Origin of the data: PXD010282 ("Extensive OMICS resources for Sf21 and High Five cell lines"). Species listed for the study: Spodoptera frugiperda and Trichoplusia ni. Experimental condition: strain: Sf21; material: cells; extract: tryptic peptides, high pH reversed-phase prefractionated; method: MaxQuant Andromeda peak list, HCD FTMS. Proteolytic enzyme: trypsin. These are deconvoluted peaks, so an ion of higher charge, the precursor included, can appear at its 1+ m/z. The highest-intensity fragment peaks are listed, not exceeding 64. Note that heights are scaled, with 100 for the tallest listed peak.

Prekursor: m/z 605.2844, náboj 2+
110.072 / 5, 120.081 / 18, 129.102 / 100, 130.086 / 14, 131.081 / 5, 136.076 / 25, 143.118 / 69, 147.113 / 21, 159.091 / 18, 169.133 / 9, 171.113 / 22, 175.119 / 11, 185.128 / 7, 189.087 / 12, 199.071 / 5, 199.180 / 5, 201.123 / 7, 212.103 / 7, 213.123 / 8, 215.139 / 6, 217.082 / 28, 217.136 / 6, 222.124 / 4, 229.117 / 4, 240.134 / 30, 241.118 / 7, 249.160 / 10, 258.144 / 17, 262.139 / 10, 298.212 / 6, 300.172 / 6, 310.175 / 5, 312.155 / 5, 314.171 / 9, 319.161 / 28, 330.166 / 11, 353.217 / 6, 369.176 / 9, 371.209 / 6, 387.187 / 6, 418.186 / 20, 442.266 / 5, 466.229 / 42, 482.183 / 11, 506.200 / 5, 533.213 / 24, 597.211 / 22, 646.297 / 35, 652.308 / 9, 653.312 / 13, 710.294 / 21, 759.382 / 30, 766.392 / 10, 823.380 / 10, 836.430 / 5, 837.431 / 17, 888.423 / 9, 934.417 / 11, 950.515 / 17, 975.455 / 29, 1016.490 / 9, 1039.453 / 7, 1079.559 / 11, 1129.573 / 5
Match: GISELLDC[+57.0215]M[+15.9949]R
Posterior probability: 0.99
Close rivals: none
Formula: C48H84N14O18S2
Explained intensity: 42%
Order taken from the database: G1-I2, C8-M9
Ion assignments: y1 +R 175.12, y3 +C[+57.0215]M[+15.9949] 482.18, y4 +D 597.21, y5 +L 710.29, y6 +L 823.38, y8 +SE 1039.45, b2 +GI 171.11, b3 +S 258.14, b4 +E 387.19, y3-CH4SO 418.19, y4-CH4SO 533.21, y5-CH4SO 646.30, y6-CH4SO 759.38, y7-CH4SO 888.42, y7-H2O 934.42, y8-CH4SO 975.46, b3-H2O 240.13, b4-H2O 369.18, a2 143.12, int. ISE-H2O 312.16, int. ISE 330.17